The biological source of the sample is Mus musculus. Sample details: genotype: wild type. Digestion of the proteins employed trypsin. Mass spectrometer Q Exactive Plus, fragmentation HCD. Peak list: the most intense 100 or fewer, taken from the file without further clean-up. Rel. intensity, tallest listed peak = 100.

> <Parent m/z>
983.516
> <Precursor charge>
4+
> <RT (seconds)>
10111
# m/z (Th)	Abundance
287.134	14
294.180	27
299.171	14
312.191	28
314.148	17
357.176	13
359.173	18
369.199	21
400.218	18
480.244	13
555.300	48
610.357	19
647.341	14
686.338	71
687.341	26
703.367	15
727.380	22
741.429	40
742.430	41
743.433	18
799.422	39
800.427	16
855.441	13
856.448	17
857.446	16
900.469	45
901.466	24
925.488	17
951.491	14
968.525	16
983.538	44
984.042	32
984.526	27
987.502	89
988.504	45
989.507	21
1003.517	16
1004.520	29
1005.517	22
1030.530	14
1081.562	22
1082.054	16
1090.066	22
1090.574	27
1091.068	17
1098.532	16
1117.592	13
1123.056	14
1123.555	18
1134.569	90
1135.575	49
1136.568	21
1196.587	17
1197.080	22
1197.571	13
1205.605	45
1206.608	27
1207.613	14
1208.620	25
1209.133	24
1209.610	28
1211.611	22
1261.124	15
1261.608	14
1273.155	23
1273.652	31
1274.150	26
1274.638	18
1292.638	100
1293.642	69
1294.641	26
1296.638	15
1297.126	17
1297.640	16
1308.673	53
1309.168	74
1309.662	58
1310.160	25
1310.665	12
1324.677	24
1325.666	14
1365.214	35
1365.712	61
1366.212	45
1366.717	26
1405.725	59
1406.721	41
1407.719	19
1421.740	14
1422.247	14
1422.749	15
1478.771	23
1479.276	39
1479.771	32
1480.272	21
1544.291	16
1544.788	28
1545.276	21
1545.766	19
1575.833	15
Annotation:
m/z 287.13: TAN internal
m/z 294.18: PLT-18 internal
m/z 299.17: ANL internal
m/z 312.19: PLT internal
m/z 314.15: b3-18
m/z 359.17: NLM internal
m/z 369.20: y2
m/z 400.22: y6^2
m/z 555.30: y4
m/z 610.36: PLTANL internal
m/z 686.34: y5
m/z 687.34: y5 13C
m/z 703.37: y12^2
m/z 799.42: y6
m/z 800.43: y6 13C
m/z 900.47: y7
m/z 901.47: y7 13C
m/z 987.50: y8
m/z 988.50: y8 13C
m/z 989.51: y8 13C2
m/z 1134.57: y9
m/z 1135.58: y9 13C
m/z 1136.57: y9 13C2
m/z 1205.61: y10
m/z 1206.61: y10 13C
m/z 1207.61: y10 13C2
m/z 1208.62: y22^2
m/z 1273.16: y23^2
m/z 1273.65: y23^2 13C
m/z 1274.15: y23^2 13C2
m/z 1292.64: y11
m/z 1293.64: y11 13C
m/z 1294.64: y11 13C2
m/z 1308.67: y24^2
m/z 1309.17: y24^2 13C
m/z 1309.66: y24^2 13C2
m/z 1310.16: y24^2 13C3
m/z 1365.21: y25^2
m/z 1365.71: y25^2 13C
m/z 1366.21: y25^2 13C2
m/z 1366.72: y25^2 13C3
m/z 1405.73: y12
m/z 1406.72: y12 13C
m/z 1407.72: y12 13C2
m/z 1421.74: y26^2
m/z 1422.25: y26^2 13C
m/z 1422.75: y26^2 13C2
m/z 1478.77: y27^2
m/z 1479.28: y27^2 13C
m/z 1479.77: y27^2 13C2
m/z 1480.27: y27^2 13C3
m/z 1544.29: y28^2
m/z 1544.79: y28^2 13C
m/z 1575.83: y14
Peptide: FSPLTANLMNLLAENGRLGNTQGIISAFSTIMSVH[+57.0215]R (fair)